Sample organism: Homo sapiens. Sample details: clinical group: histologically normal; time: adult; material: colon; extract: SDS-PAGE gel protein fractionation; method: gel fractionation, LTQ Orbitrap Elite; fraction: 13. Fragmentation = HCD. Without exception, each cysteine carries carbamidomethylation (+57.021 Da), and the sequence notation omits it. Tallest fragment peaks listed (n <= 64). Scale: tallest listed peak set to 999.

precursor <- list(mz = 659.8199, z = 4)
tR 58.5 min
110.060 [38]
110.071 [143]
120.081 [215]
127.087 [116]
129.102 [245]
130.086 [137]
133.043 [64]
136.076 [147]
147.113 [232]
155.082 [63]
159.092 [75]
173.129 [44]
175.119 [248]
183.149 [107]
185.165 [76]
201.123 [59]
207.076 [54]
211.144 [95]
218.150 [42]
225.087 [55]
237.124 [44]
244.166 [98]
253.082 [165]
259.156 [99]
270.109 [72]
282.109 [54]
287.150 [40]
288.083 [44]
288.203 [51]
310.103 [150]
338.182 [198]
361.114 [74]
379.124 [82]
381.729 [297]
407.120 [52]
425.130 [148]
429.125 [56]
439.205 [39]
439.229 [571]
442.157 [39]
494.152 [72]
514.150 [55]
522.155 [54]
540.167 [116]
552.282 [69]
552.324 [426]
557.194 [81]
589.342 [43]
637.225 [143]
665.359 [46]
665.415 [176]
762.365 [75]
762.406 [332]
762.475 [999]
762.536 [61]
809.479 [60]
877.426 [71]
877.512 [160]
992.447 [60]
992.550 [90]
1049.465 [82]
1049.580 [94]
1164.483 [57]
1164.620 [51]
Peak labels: 175.119 (y1) | 338.182 (y2) | 439.229 (y3) | 381.729 (y6^2+) | 288.083 (internal N(deam)GD) | 136.076 (imm. Y) | 159.092 (imm. W)
Plausible peptides:
1. DQSMGNWQIKRQN(deam)GDDPLLTYR: less likely
2. DQSMGN(deam)WQIKRQNGDDPLLTYR: less likely
3. DQ(deam)SMGNWQIKRQNGDDPLLTYR: less likely
Observed mass: 2635.250 Da